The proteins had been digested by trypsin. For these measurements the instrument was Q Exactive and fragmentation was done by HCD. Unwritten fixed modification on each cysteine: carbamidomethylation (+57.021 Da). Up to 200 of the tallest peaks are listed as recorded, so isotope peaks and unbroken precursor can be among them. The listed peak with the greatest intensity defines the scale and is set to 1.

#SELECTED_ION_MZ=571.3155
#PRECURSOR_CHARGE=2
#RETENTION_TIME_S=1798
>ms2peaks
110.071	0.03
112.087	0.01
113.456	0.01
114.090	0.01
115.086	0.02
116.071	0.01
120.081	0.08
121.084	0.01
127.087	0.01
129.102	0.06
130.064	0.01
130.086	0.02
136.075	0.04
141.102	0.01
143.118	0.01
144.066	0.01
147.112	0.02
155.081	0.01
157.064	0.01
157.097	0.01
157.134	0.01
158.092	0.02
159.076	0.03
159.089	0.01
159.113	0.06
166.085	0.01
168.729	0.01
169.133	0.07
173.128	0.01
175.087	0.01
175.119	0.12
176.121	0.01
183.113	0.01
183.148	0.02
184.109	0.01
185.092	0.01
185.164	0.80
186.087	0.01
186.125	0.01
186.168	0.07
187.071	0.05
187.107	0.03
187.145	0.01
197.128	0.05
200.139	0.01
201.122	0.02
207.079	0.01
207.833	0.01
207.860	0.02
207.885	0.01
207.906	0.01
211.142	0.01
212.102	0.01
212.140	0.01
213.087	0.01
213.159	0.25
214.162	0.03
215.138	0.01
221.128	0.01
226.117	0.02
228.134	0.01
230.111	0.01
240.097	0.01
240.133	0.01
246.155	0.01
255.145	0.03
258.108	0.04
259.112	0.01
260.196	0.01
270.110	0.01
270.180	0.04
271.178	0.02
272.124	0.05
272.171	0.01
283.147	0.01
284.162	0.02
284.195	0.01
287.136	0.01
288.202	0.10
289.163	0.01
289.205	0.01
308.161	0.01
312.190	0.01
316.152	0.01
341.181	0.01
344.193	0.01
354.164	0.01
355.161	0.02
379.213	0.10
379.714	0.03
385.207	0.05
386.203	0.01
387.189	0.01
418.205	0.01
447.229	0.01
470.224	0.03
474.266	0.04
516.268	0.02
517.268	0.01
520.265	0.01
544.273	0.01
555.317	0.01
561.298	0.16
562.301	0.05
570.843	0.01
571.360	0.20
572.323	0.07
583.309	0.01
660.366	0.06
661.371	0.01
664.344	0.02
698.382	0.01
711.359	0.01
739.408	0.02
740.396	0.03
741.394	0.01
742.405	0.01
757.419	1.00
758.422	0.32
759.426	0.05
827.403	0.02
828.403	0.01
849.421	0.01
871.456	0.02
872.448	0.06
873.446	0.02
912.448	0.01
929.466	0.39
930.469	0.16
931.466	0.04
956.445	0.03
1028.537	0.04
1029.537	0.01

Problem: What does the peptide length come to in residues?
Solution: 11 residues in total.

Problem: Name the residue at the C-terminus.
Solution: It is arginine (R).

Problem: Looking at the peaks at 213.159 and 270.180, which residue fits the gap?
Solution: Subtraction gives 57.021, which matches the residue mass of glycine (G) (57.021).

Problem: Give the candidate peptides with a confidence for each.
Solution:
- LVGDPVSGEIR (99%)

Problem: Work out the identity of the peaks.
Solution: {"112.087": "immonium R-NH3", "129.102": "internal VG-CO", "157.097": "internal VG", "158.092": "y1-NH3", "159.076": "internal GE-CO", "159.113": "internal VS-CO", "169.133": "internal PV-CO", "175.119": "y1", "176.121": "y1 isotope", "185.092": "internal DP-CO", "185.164": "a2", "186.168": "a2 isotope", "187.071": "internal GE", "187.107": "internal VS", "197.128": "internal PV", "213.087": "internal DP", "213.159": "b2", "214.162": "b2 isotope", "270.110": "internal GDP", "270.180": "b3", "271.178": "y2-NH3", "272.124": "internal VGD", "284.162": "internal PVS", "288.202": "y2", "289.205": "y2 isotope", "341.181": "internal PVSG", "379.213": "y7^2+", "379.714": "y7^2+ isotope", "385.207": "b4", "387.189": "internal SGEI", "470.224": "internal PVSGE", "474.266": "y4", "544.273": "y5-NH3", "561.298": "y5", "562.301": "y5 isotope", "583.309": "internal PVSGEI", "660.366": "y6", "661.371": "y6 isotope", "739.408": "y7-H2O", "740.396": "y7-NH3", "741.394": "y7-NH3 isotope", "757.419": "y7", "758.422": "y7 isotope", "759.426": "y7 2nd isotope", "872.448": "y8", "873.446": "y8 isotope", "912.448": "y9-NH3", "929.466": "y9", "930.469": "y9 isotope", "931.466": "y9 2nd isotope", "1028.537": "y10", "1029.537": "y10 isotope"}

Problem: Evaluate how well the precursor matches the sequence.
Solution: Referenced to the computed m/z of 571.3142, the error is +2.2 ppm.

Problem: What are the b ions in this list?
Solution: b2, b3 and b4.

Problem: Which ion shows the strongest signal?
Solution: m/z: 757.419 | Ion: y7 | Description: the last 7 residues (PVSGEIR), charge 1+